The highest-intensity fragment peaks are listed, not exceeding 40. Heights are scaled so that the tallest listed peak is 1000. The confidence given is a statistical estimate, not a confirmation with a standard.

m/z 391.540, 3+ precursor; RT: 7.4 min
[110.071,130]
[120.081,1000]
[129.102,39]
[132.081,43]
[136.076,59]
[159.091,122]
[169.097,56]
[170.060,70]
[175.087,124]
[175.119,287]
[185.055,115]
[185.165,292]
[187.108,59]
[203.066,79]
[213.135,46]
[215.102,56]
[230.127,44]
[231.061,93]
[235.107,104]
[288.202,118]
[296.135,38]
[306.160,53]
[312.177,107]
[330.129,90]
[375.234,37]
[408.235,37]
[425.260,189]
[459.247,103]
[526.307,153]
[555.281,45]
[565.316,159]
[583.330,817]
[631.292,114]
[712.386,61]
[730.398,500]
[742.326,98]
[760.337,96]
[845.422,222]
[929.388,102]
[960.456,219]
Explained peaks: 175.119 -> y1 +R, 288.202 -> y2 +L, 425.260 -> y3 +H, 213.135 -> y3(2+), 526.307 -> y4 +T, 583.330 -> y5 +G, 730.398 -> y6 +F, 845.422 -> y7 +D, 960.456 -> y8 +D, 408.235 -> y3-NH3, 565.316 -> y5-H2O, 712.386 -> y6-H2O, 185.165 -> a2, 187.108 -> internal VD-CO, 203.066 -> internal DD-CO, 215.102 -> internal VD, 231.061 -> internal DD, 296.135 -> internal GTH, 330.129 -> internal VDD, 110.071 -> imm. H, 120.081 -> imm. F
Best hit: IVDDFGTHLR - 0.50; LVDDFGTHLR - 0.50
Neutral mass: 1171.598 Da

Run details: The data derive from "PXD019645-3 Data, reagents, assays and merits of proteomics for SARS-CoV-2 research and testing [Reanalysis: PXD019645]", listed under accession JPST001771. Sample conditions: material: cells. Protein cleavage by trypsin. The instrument used was Orbitrap Fusion Lumos.